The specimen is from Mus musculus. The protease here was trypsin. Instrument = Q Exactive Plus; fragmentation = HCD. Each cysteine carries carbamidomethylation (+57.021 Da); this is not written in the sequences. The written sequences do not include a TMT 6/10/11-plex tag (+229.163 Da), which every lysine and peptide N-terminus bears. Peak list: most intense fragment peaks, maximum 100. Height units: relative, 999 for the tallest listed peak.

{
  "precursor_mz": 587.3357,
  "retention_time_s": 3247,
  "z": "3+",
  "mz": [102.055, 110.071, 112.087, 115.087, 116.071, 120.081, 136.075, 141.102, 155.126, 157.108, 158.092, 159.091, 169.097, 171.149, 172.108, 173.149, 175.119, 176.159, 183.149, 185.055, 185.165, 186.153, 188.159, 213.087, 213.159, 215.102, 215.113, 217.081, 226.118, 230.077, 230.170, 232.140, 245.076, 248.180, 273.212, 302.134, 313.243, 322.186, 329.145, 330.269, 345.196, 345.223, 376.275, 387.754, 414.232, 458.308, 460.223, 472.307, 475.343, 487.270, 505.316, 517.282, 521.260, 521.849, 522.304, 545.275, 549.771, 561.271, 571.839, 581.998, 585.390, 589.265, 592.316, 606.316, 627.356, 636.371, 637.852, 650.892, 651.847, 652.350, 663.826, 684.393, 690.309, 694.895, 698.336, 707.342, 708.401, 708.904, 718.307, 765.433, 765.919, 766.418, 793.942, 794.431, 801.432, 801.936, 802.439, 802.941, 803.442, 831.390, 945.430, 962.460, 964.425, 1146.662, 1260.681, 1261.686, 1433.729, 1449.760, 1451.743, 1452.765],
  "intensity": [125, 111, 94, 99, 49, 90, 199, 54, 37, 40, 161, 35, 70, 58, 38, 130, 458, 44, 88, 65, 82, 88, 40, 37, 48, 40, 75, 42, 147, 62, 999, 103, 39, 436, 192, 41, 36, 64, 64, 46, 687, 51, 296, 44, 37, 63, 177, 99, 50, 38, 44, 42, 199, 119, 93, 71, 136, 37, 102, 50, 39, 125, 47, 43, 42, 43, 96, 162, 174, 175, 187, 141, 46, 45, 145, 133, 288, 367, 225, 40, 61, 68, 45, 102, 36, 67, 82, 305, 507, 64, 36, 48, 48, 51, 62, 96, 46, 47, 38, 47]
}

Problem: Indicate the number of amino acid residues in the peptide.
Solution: Its length is 11 residues.

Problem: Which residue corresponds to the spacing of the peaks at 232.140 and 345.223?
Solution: The residue matching the gap of 113.083 is leucine or isoleucine (L/I), residue mass 113.084.

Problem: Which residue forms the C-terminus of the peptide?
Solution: Arginine, written R.

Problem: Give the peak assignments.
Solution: 175.12 is y1+, 232.14 is y2+, 345.22 is y3+, 458.31 is y4+, 521.85 is y7++, 650.89 is y9++, 345.20 is b1+, 460.22 is b2+, 589.27 is b3+, 718.31 is b4+, 831.39 is b5+, 945.43 is b6+, 651.85 is b7++, 157.11 is y1-H2O+, 158.09 is y1-NH3+, 215.11 is y2-NH3+, 561.27 is a3+, 690.31 is a4+, 585.39 is int LNK, 102.06 is E immonium, 112.09 is R-NH3 immonium, 230.17 is whole tag, 652.35 is b7++ 13C

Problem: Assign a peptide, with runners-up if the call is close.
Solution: N[Deamidated]DEELNKLLGR (very strong)

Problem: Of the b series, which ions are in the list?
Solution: b1, b2, b3, b4, b5, b6 and b7.

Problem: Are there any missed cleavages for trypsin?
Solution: Missed cleavages: 1; C-terminal to K7.